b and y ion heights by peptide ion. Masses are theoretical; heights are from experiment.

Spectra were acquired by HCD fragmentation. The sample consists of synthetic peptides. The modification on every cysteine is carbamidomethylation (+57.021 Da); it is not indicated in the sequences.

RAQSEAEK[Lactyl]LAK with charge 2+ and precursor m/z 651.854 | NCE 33
#1 picco 147.113: 507 y(1)
#2 picco 218.150: 731 y(2)
#3 picco 228.146: 22 b(2)
#4 picco 331.234: 261 y(3)
#5 picco 356.204: 62 b(3)
#6 picco 443.236: 33 b(4)
#7 picco 486.741: 378 b(8)^2
#8 picco 531.350: 201 y(4)
#9 picco 543.283: 59 b(9)^2
#10 picco 572.279: 169 b(5)
#11 picco 578.801: 22 b(10)^2
#12 picco 660.393: 30 y(5)
#13 picco 731.430: 51 y(6)
#14 picco 772.358: 800 b(7)
#15 picco 947.504: 63 y(8)
#16 picco 972.474: 999 b(8)
#17 picco 1075.563: 17 y(9)
#18 picco 1085.559: 631 b(9)
#19 picco 1146.600: 47 y(10)
#20 picco 1156.596: 629 b(10)

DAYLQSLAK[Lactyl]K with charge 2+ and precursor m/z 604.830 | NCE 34
#1 picco 147.113: 639 y(1)
#2 picco 187.071: 379 b(2)
#3 picco 347.229: 682 y(2)
#4 picco 350.135: 939 b(3)
#5 picco 418.266: 519 y(3)
#6 picco 463.219: 80 b(4)
#7 picco 531.350: 291 y(4)
#8 picco 618.382: 999 y(5)
#9 picco 746.441: 843 y(6)
#10 picco 859.525: 965 y(7)
#11 picco 1022.588: 169 y(8)

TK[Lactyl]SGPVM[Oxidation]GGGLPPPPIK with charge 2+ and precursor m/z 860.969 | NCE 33
#1 picco 147.113: 125 y(1)
#2 picco 302.171: 257 b(2)
#3 picco 357.250: 111 y(3)
#4 picco 389.203: 155 b(3)
#5 picco 446.225: 34 b(4)
#6 picco 454.302: 348 y(4)
#7 picco 480.726: 16 b(10)^2
#8 picco 537.268: 15 b(11)^2
#9 picco 551.355: 270 y(5)
#10 picco 634.321: 79 b(13)^2
#11 picco 638.360: 83 y(13)^2
#12 picco 648.408: 999 y(6)
#13 picco 666.871: 35 y(14)^2
#14 picco 710.387: 22 y(15)^2
#15 picco 761.492: 39 y(7)
#16 picco 846.403: 92 b(8)
#17 picco 875.535: 68 y(9)
#18 picco 932.556: 278 y(10)
#19 picco 960.445: 20 b(10)
#20 picco 1073.530: 30 b(11)
#21 picco 1079.592: 166 y(11)
#22 picco 1178.660: 19 y(12)
#23 picco 1275.713: 45 y(13)
#24 picco 1332.734: 74 y(14)
#25 picco 1419.766: 104 y(15)